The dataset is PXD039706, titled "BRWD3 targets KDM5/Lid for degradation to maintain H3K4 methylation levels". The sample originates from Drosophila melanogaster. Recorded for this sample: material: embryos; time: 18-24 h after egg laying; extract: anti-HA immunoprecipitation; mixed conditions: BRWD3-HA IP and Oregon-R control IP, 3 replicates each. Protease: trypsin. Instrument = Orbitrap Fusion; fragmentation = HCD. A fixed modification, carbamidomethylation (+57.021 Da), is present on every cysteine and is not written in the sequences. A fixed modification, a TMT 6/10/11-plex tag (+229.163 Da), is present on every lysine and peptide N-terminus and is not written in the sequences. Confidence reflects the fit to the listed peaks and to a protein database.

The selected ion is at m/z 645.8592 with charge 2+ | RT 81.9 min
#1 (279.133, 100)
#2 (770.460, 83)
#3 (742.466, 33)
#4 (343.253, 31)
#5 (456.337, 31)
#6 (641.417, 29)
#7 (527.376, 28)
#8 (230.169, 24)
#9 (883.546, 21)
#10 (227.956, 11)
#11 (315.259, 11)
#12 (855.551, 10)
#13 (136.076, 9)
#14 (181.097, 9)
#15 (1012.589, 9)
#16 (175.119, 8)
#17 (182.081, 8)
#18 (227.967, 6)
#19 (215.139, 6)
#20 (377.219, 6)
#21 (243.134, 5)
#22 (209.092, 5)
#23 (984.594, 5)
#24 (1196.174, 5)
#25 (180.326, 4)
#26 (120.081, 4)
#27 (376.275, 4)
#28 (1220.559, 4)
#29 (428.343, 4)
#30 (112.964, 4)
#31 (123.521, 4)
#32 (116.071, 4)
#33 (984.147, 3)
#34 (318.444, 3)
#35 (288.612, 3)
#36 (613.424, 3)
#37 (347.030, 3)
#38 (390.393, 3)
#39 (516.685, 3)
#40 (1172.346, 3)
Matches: {"LLANELEPY": "99%"}
Modifications: only the fixed ones
Mass error: -2.4 ppm
Matched intensity: 82%
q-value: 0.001
Observed mass: 1289.704 Da
Specificity: one end was not made by the enzyme
Order not shown by the fragments: none
Assignments: 136.08 -> Y immonium; 182.08 -> y1; 215.14 -> int EL-CO; 230.17 -> cleaved tag; 243.13 -> int EL; 279.13 -> y2; 315.26 -> a1; 343.25 -> b1; 428.34 -> a2; 456.34 -> b2; 527.38 -> b3; 613.42 -> a4; 641.42 -> b4; 742.47 -> a5; 770.46 -> b5; 855.55 -> a6; 883.55 -> b6; 984.59 -> a7; 1012.59 -> b7